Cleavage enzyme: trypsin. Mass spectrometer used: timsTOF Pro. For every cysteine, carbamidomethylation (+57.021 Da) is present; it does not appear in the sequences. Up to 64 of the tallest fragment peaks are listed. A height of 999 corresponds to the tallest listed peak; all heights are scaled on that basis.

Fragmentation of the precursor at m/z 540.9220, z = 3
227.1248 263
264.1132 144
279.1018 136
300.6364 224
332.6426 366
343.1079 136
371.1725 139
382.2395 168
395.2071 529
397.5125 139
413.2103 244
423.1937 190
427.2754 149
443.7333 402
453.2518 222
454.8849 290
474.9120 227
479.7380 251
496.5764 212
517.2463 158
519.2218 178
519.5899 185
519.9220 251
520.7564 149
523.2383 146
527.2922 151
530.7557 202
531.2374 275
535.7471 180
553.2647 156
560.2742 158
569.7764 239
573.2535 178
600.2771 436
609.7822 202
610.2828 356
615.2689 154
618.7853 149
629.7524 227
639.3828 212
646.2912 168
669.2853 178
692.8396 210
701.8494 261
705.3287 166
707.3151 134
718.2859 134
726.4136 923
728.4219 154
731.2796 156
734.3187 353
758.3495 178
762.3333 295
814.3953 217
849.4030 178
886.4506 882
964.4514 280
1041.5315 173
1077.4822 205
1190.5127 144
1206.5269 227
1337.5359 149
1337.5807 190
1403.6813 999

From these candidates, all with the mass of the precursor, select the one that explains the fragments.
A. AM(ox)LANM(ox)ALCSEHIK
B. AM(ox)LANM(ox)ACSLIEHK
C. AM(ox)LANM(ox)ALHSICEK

(B)
How many b and y ions does each candidate match? 5 for A, 9 for B and 5 for C.

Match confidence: confident
Assignments: y3 +EHK 413.21; y5 +LI 639.38; y6 +S 726.41; y7 +C 886.45; y7++ 443.73; y10++ +NM(ox)A 609.78; y12++ +LA 701.85; b5 517.25; b12 1337.58; y3-H2O 395.21; y12-H2O++ 692.84; b6-CH4SO 600.28; b7-NH3 718.29; precursor-CH4SO+++ 519.59; precursor-CH4SO+++ isotope 519.92